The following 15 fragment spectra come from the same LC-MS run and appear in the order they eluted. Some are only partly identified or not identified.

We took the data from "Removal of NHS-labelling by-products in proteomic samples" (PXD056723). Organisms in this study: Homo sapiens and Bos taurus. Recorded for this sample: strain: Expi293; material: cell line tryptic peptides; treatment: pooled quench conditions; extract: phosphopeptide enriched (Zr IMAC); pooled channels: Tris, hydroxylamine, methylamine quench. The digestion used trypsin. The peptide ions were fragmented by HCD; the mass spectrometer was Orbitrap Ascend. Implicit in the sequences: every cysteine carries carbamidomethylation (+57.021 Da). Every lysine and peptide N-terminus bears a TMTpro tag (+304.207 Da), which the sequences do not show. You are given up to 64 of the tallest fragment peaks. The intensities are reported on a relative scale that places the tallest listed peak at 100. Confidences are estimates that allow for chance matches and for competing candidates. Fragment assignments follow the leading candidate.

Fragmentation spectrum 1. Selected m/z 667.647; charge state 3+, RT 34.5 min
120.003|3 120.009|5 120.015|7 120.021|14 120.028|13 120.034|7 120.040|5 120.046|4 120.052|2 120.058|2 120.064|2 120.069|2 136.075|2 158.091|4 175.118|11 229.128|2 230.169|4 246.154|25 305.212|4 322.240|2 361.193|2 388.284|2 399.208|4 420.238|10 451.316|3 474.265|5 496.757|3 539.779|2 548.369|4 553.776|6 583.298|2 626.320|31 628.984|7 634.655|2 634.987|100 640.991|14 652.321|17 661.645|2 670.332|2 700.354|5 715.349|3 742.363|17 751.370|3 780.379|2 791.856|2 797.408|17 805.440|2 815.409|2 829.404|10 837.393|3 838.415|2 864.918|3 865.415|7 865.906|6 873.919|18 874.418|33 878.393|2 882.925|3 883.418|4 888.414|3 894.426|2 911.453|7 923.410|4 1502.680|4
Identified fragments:
- y1 +R, 175.118
- y2 +A, 246.154
- y4 +VE, 474.265
- y6 +PE, 700.354
- y7 +P, 797.408
- y7(2+), 399.208
- y8 +N, 911.453
- y11(2+) +PSR, 626.320
- b1 +D, 420.238
- b2 +Y, 583.298
- b12(2+), 878.393
- y1-NH3, 158.091
- y2-NH3, 229.128
- y7-NH3, 780.379
- y8-NH3, 894.426
- y13-H3PO4(2+), 742.363
- b3-H3PO4, 652.321
- b6-H3PO4(2+), 496.757
- b7-H3PO4(2+), 553.776
- b10-H3PO4(2+), 715.349
- b12-H3PO4(2+), 829.404
- b13-H3PO4(2+), 864.918
- p-H3PO4(3+), 634.987
- p-H2O(3+), 661.645
- immonium Y, 136.075
- intact tag, 305.212
Leading candidate: DYS[Phospho]PSRNPPEVEAR
Posterior probability: 0.95

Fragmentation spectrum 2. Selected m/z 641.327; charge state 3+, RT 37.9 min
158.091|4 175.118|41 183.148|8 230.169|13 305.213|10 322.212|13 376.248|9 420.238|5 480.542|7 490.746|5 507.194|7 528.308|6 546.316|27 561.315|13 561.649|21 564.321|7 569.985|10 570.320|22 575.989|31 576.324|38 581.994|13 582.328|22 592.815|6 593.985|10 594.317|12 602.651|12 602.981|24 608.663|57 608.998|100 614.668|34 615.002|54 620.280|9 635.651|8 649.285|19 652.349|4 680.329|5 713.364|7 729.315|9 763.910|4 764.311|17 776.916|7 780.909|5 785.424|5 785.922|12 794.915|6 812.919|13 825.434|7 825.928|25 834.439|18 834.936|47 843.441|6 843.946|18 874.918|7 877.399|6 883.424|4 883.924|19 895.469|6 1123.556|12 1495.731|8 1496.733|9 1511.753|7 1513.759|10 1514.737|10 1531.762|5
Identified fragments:
- y1 +R, 175.118
- y4 +GCD, 507.194
- y5 +L, 620.280
- b1 +A, 376.248
- y1-NH3, 158.091
- b3-H3PO4, 546.316
- b10-H3PO4(2+), 825.434
- p-H3PO4(3+), 608.663
- p-NH3(3+), 635.651
- intact tag, 305.213
- p-H3PO4(3+) iso1, 608.998
Leading candidate: ATS[Phospho]PKELGCDR
Posterior probability: 0.80
Alternative assignments: AT[Phospho]SPKELGCDR (prob. 0.20)

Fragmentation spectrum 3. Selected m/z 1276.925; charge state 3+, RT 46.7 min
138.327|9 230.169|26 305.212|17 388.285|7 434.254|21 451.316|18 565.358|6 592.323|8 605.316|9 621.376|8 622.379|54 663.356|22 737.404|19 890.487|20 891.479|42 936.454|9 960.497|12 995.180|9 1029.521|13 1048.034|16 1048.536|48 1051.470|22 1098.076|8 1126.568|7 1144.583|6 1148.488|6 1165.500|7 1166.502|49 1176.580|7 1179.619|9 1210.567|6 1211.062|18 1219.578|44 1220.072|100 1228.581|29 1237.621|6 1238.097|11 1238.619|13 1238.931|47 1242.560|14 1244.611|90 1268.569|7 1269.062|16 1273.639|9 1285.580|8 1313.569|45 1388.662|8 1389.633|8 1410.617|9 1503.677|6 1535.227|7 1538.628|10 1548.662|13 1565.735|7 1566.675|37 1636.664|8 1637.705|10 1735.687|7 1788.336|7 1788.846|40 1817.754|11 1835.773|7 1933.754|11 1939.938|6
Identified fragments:
- y1 +K, 451.316
- y14(2+), 1048.034
- intact tag, 305.212
Leading candidate: GSS[Phospho]EQAESDNMDVPPEDDSKEGAGEQK
Posterior probability: 0.30
Alternative assignments: GS[Phospho]SEQAESDNMDVPPEDDSKEGAGEQK (prob. 0.20); GSSEQAES[Phospho]DNMDVPPEDDSKEGAGEQK (prob. 0.10)

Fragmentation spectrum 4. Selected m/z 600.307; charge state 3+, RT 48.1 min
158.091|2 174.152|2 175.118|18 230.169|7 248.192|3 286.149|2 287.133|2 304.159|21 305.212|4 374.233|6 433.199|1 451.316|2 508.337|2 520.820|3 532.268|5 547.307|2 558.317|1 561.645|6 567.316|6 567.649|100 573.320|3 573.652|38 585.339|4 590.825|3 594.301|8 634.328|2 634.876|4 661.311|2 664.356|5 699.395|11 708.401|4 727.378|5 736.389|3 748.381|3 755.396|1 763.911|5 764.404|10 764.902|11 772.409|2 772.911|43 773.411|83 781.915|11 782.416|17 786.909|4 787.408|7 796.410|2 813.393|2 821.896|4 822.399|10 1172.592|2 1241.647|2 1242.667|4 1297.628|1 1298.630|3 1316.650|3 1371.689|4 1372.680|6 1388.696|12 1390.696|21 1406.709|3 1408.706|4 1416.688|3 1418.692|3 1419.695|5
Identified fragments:
- y1 +R, 175.118
- y2 +E, 304.159
- y3 +E, 433.199
- y4 +V, 532.268
- y5 +E, 661.311
- y6(2+) +K, 547.307
- y7(2+) +S, 590.825
- y8(2+) +F, 664.356
- b5(2+), 634.328
- b7(2+) +VE, 748.381
- y1-NH3, 158.091
- y2-H2O, 286.149
- y2-NH3, 287.133
- b4-H3PO4(2+), 520.820
- b5-H3PO4(2+), 585.339
- b6-H3PO4(2+), 634.876
- b7-H3PO4(2+), 699.395
- b8-H3PO4(2+), 763.911
- p-H3PO4(3+), 567.649
- p-H2O(3+), 594.301
- intact tag, 305.212
Leading candidate: S[Phospho]FSKEVEER
Posterior probability: 0.99

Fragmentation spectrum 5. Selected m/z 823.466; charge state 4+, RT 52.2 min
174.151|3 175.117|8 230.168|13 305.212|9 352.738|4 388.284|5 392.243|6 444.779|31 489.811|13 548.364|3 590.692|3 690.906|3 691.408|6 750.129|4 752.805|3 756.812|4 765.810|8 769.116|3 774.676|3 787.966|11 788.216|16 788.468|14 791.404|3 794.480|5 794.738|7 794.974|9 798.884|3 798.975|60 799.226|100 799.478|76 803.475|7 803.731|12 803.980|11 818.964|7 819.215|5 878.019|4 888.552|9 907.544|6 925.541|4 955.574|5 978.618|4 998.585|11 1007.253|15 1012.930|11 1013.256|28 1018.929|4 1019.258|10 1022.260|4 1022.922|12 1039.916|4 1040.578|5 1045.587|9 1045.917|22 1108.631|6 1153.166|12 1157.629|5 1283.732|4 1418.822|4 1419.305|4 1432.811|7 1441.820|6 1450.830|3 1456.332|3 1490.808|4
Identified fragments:
- y1 +R, 175.117
- y3(2+) +PK, 352.738
- y5 +PS, 888.552
- y5(2+), 444.779
- b1 +S, 392.243
- b4 +GPK, 978.618
- b4(2+), 489.811
- b8(2+), 690.906
- b10(2+) +PK, 955.574
- y9-H3PO4, 1283.732
- b14-H3PO4(2+), 1153.166
- p-H3PO4(4+), 798.975
- p-H2O(4+), 818.964
- p-NH3(4+), 819.215
- intact tag, 305.212
- p-H3PO4(4+) iso1, 799.226
- p-H3PO4(4+) iso2, 799.478
Leading candidate: SGPKPFSAPKPQTS[Phospho]PSPKR
Posterior probability: 0.85

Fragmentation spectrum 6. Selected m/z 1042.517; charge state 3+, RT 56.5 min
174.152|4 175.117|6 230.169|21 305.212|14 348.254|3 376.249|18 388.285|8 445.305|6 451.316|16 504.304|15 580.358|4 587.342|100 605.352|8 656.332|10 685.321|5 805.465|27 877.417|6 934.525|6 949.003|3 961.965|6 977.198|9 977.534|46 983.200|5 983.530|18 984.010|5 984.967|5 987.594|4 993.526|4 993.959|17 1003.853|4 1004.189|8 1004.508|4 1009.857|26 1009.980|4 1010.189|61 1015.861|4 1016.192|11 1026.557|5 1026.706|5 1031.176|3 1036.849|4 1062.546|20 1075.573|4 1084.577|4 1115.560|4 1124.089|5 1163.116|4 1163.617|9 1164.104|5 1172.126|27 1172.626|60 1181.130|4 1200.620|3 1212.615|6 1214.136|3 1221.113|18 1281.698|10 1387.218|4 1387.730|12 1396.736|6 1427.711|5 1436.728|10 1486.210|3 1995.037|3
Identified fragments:
- y1 +K, 451.316
- y2 +E, 580.358
- y4 +PQ, 805.465
- y6 +PC, 1062.546
- y17(2+), 1221.113
- b1 +A, 376.249
- b2 +Q, 504.304
- b3 +T[Phospho], 685.321
- b13(2+), 949.003
- y13-H3PO4, 1995.037
- y15-NH3(2+), 1115.560
- y17-H3PO4(2+), 1172.126
- y17-NH3(2+), 1212.615
- b3-H3PO4, 587.342
- a1, 348.254
- p-H3PO4(3+), 1009.857
- p-NH3(3+), 1036.849
- intact tag, 305.212
- p-H3PO4(3+) iso1, 1010.189
- y17-H3PO4(2+) iso1, 1172.626
Leading candidate: AQT[Phospho]PPGPSLSGSKS[Phospho]PCPQEK
Posterior probability: 0.70
Alternative assignments: AQT[Phospho]PPGPSLS[Phospho]GSKSPCPQEK (prob. 0.05); AQT[Phospho]PPGPSLSGS[Phospho]KSPCPQEK (prob. 0.05); AQT[Phospho]PPGPS[Phospho]LSGSKSPCPQEK (prob. 0.05)

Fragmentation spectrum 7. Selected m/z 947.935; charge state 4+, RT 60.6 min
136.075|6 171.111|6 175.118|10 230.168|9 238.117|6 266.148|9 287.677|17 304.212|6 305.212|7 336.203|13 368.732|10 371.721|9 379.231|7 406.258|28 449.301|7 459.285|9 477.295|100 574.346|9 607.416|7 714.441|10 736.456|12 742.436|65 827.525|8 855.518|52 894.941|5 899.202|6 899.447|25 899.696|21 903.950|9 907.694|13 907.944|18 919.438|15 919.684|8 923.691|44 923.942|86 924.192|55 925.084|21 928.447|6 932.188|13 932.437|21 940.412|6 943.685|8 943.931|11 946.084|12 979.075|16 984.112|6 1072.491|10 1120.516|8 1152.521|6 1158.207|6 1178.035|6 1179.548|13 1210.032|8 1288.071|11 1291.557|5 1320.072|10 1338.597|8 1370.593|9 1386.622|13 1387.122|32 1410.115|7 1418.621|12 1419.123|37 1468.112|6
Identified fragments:
- y1 +R, 175.118
- y2 +K, 607.416
- y2(2+), 304.212
- y3 +E, 736.456
- y3(2+), 368.732
- y12(2+), 923.942
- b1 +T, 406.258
- b2 +A, 477.295
- b3 +P, 574.346
- b5 +PA, 742.436
- b6 +L, 855.518
- y21-H3PO4(2+), 1418.621
- b2-H2O, 459.285
- a2, 449.301
- a5, 714.441
- a6, 827.525
- p-NH3(4+), 943.685
- internal APP, 266.148
- internal PPAL, 379.231
- immonium Y, 136.075
- intact tag, 305.212
- p-NH3(4+) iso1, 943.931
- y21-H3PO4(2+) iso1, 1419.123
Leading candidate: TAPPALPTGYDS[Phospho]EEEEESRPM[Oxidation]SYDEKR
Posterior probability: 0.45
Alternative assignments: TAPPALPT[Phospho]GYDSEEEEESRPM[Oxidation]SYDEKR (prob. 0.30); TAPPALPTGYDSEEEEESRPM[Oxidation]S[Phospho]YDEKR (prob. 0.05)

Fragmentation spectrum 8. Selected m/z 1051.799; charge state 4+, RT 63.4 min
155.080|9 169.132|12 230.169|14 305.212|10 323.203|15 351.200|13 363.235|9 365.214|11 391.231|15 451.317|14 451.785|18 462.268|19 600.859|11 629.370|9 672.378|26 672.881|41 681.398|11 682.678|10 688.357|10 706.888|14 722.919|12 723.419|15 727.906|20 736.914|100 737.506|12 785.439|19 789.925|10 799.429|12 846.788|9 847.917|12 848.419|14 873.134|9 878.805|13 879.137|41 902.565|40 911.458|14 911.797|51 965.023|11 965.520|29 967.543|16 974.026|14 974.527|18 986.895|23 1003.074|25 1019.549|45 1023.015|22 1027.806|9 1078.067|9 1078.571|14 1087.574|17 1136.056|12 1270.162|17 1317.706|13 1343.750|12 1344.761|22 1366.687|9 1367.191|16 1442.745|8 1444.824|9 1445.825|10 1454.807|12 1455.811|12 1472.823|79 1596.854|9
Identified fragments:
- y5, 902.565
- y5(2+), 451.785
- y9, 1343.750
- y9(2+), 672.378
- y12(2+) +PSS[Phospho], 847.917
- y16(2+), 1023.015
- y18(2+) +PE, 1136.056
- y23(2+), 1366.687
- y23(3+), 911.458
- b1 +K, 737.506
- b6(2+), 600.859
- b7(2+) +G, 629.370
- b8 +S, 1344.761
- b8(2+), 672.881
- b9 +Q, 1472.823
- b9(2+), 736.914
- b10(2+) +P, 785.439
- b14(2+), 967.543
- y10-H3PO4(2+), 706.888
- y12-H3PO4, 1596.854
- y16-H3PO4(2+), 974.026
- y23-H3PO4(2+), 1317.706
- b9-H2O, 1454.807
- b9-H2O(2+), 727.906
- a9, 1444.824
- internal PG, 155.080
- internal PGPV, 351.200
- internal PPVA, 365.214
- internal PPPV, 391.231
- internal PPPVA, 462.268
- intact tag, 305.212
- y12(2+) iso1, 848.419
- y16-H3PO4(2+) iso1, 974.527
- y23(2+) iso1, 1367.191
- a9 iso1, 1445.825
- b9-H2O iso1, 1455.811
Leading candidate: KYGGSVGSQPPPVAPEPGPVPSS[Phospho]PSQEPPTKR
Posterior probability: 0.85

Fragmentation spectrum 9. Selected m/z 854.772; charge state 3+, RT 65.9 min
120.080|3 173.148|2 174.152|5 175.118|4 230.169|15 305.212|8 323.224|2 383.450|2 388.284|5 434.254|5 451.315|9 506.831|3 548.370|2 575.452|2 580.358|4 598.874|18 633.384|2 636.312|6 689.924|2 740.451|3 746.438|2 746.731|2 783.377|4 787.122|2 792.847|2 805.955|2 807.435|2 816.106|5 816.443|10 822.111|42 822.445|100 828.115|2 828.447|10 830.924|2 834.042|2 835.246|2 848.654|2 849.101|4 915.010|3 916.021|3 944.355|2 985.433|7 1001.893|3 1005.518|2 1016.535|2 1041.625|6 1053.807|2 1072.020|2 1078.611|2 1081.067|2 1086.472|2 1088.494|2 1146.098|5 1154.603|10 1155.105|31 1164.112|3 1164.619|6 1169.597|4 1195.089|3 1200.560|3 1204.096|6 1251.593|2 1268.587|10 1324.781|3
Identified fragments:
- y1 +K, 451.315
- y2 +E, 580.358
- y3(2+) +K, 506.831
- y5(2+) +PS, 598.874
- b1 +E, 434.254
- b3 +SD, 636.312
- b4 +F, 783.377
- b6 +SD, 985.433
- b7 +T, 1086.472
- y6-H3PO4(2+), 633.384
- y7-H3PO4(2+), 689.924
- y8-H3PO4(2+), 740.451
- y11-H3PO4(2+), 915.010
- b9-H3PO4, 1268.587
- p-H3PO4(3+), 822.111
- p-NH3(3+), 849.101
- immonium F, 120.080
- intact tag, 305.212
- p-H3PO4(3+) iso1, 822.445
Leading candidate: ESDFSDTLS[Phospho]PSKEK
Posterior probability: 0.99

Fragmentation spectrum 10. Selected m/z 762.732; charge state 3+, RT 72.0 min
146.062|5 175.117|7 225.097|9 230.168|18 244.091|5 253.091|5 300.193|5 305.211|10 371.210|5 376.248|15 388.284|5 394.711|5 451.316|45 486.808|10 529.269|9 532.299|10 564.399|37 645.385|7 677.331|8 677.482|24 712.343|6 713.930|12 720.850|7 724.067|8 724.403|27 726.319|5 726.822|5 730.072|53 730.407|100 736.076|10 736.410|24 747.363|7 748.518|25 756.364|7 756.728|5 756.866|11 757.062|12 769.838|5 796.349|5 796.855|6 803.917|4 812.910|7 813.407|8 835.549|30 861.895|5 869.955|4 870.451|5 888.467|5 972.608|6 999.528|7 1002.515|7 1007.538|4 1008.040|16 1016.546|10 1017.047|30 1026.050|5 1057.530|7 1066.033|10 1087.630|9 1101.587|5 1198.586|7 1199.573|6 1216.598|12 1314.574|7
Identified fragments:
- y1 +K, 451.316
- y2 +L, 564.399
- y3 +L, 677.482
- y4 +A, 748.518
- y5 +S, 835.549
- y6 +H, 972.608
- y6(2+), 486.808
- y7 +D, 1087.630
- b1 +A, 376.248
- b9, 1314.574
- b10(2+) +H, 726.319
- b11(2+) +S, 769.838
- b13(2+) +AL, 861.895
- b3-H3PO4, 532.299
- b4-H3PO4, 645.385
- b6-H3PO4, 888.467
- b7-H3PO4, 1002.515
- b9-H3PO4, 1216.598
- b10-H3PO4(2+), 677.331
- b11-H3PO4(2+), 720.850
- b12-H3PO4(2+), 756.364
- b12-H2O(2+), 796.349
- b13-H3PO4(2+), 812.910
- p-H3PO4(3+), 730.072
- p-H2O(3+), 756.728
- p-NH3(3+), 757.062
- internal HS, 225.097
- internal NE, 244.091
- internal DH, 253.091
- intact tag, 305.211
- b10(2+) iso1, 726.822
- p-H3PO4(3+) iso1, 730.407
- b12-H3PO4(2+) iso1, 756.866
- b12-H2O(2+) iso1, 796.855
- b13-H3PO4(2+) iso1, 813.407
Leading candidate: ASS[Phospho]LNENVDHSALLK
Posterior probability: 0.60
Alternative assignments: AS[Phospho]SLNENVDHSALLK (prob. 0.35)

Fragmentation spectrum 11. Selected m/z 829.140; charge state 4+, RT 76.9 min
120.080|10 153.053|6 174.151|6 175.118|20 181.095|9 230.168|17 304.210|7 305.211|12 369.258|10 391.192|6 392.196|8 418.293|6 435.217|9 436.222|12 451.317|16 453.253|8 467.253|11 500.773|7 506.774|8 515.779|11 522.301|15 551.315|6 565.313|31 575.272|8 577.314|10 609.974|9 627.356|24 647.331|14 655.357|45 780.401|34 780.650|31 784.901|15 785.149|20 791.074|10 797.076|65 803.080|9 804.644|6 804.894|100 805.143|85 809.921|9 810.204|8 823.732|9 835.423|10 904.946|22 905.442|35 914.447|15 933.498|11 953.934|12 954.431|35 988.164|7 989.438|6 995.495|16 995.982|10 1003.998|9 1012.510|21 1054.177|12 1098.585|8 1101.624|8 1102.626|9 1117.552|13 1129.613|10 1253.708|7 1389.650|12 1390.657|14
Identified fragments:
- y1 +R, 175.118
- y4 +FLS, 522.301
- y7 +PTD, 835.423
- y12, 1389.650
- y16(2+), 953.934
- b7, 933.498
- b7(2+), 467.253
- b8(2+) +P, 515.779
- b9 +V, 1129.613
- b9(2+), 565.313
- y16-H3PO4(2+), 904.946
- b8-H2O(2+), 506.774
- b11-NH3, 1390.657
- b11-H3PO4(2+), 655.357
- b15-NH3(2+), 954.431
- a9, 1101.624
- p-H3PO4(4+), 804.644
- immonium F, 120.080
- intact tag, 305.211
- y16-H3PO4(2+) iso1, 905.442
- a9 iso1, 1102.626
Leading candidate: RGEAAGSPVPT[Phospho]PPRS[Phospho]PAQEEPTDFLSR
Posterior probability: 0.90

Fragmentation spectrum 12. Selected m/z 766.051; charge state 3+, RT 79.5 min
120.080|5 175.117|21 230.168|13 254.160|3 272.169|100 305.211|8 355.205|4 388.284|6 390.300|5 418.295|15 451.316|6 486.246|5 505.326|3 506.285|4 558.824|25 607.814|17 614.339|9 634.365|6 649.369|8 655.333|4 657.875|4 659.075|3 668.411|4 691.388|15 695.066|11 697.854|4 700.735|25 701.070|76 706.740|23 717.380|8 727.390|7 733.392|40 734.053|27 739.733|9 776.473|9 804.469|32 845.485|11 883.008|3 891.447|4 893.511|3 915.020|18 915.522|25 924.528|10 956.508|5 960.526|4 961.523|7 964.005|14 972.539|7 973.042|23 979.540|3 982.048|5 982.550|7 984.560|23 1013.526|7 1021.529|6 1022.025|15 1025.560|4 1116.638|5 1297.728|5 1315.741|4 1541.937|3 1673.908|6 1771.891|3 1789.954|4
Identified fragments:
- y1 +R, 175.117
- y2 +P, 272.169
- y7(2+), 607.814
- b1 +I, 418.295
- b2 +S, 505.326
- b3 +E, 634.365
- b4 +G, 691.388
- b5 +L, 804.469
- y2-H2O, 254.160
- y3-H3PO4, 355.205
- y4-H3PO4, 486.246
- y7-H3PO4, 1116.638
- y7-H3PO4(2+), 558.824
- y9-H3PO4(2+), 697.854
- b7-H3PO4, 984.560
- b12-H3PO4(2+), 964.005
- a1, 390.300
- a5, 776.473
- p-H3PO4(3+), 733.392
- intact tag, 305.211
Leading candidate: ISEGLPT[Phospho]PTKMT[Phospho]PR
Posterior probability: 0.99

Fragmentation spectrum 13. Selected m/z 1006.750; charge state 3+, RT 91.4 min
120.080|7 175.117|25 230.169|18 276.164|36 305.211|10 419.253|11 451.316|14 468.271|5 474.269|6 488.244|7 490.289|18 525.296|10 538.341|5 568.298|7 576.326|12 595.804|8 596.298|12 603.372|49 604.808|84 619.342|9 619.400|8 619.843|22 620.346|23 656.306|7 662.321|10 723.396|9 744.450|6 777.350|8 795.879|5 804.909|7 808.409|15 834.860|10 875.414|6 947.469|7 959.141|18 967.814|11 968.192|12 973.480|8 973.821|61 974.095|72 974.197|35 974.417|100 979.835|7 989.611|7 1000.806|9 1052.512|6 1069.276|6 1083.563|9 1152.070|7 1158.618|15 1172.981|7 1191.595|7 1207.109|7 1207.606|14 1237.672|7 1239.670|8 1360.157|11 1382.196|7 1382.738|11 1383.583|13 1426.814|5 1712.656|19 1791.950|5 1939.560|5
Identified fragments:
- y1 +R, 175.117
- y10(2+), 604.808
- y11(2+) +D, 662.321
- y13(2+) +DD, 777.350
- y14(2+) +D, 834.860
- b3 +GVD, 576.326
- b4 +F, 723.396
- y8-NH3, 947.469
- y10-H2O(2+), 595.804
- y10-NH3(2+), 596.298
- y20-H3PO4(2+), 1172.981
- b13-H3PO4, 1712.656
- p-H3PO4(3+), 974.095
- immonium F, 120.080
- intact tag, 305.211
Leading candidate: GVDFES[Phospho]SEDDDDDPFMNTSSLRR
Posterior probability: 0.65
Alternative assignments: GVDFESS[Phospho]EDDDDDPFMNTSSLRR (prob. 0.20)

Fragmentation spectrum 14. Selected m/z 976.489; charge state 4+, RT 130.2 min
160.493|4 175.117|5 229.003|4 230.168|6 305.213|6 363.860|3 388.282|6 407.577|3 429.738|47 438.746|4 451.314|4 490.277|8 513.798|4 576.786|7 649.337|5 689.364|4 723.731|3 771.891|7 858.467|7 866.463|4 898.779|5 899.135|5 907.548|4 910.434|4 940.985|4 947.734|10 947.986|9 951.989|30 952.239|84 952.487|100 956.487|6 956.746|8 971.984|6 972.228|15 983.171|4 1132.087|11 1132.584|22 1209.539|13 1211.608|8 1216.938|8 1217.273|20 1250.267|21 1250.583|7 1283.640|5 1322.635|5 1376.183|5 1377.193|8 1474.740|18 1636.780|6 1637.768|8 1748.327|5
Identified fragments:
- y1 +R, 175.117
- y4 +ALM, 490.277
- y10, 1209.539
- y11 +I, 1322.635
- y13 +WQ, 1636.780
- y16(2+) +PPK, 1132.087
- y21(3+), 898.779
- y24(3+) +PVG, 983.171
- b8(2+), 576.786
- b21(2+), 1376.183
- b6-H3PO4, 858.467
- b6-H3PO4(2+), 429.738
- b11-H3PO4(2+), 649.337
- b14-H3PO4(2+), 771.891
- p-H3PO4(4+), 951.989
- p-H2O(4+), 971.984
- p-NH3(4+), 972.228
- intact tag, 305.213
- p-H3PO4(4+) iso1, 952.239
- p-H3PO4(4+) iso2, 952.487
- y16(2+) iso1, 1132.584
Leading candidate: SRSPGS[Phospho]PVGEGTGSPPKWQIGEQEFEALMR
Posterior probability: 0.70
Alternative assignments: SRS[Phospho]PGSPVGEGTGSPPKWQIGEQEFEALMR (prob. 0.15); S[Phospho]RSPGSPVGEGTGSPPKWQIGEQEFEALMR (prob. 0.05)

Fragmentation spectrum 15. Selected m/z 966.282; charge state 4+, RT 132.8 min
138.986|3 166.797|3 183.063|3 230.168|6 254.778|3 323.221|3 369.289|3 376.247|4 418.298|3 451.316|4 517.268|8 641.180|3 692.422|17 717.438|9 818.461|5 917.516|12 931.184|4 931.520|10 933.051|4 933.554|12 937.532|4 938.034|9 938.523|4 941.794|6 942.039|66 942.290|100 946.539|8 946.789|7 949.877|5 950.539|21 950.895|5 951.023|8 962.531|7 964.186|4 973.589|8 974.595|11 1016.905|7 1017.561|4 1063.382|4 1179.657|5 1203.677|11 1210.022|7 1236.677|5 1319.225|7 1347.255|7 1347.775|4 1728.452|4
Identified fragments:
- y1 +K, 451.316
- y4 +PGS, 692.422
- y7 +APL, 973.589
- y15(2+), 933.051
- y23(3+), 931.184
- b1 +A, 376.247
- b4 +ILD, 717.438
- b6 +AE, 917.516
- p-H3PO4(4+), 941.794
- y23(3+) iso1, 931.520
Leading candidate: AILDAEPGPRPALQPS[Phospho]PSIRLPLDAPLPGSK
Posterior probability: 0.90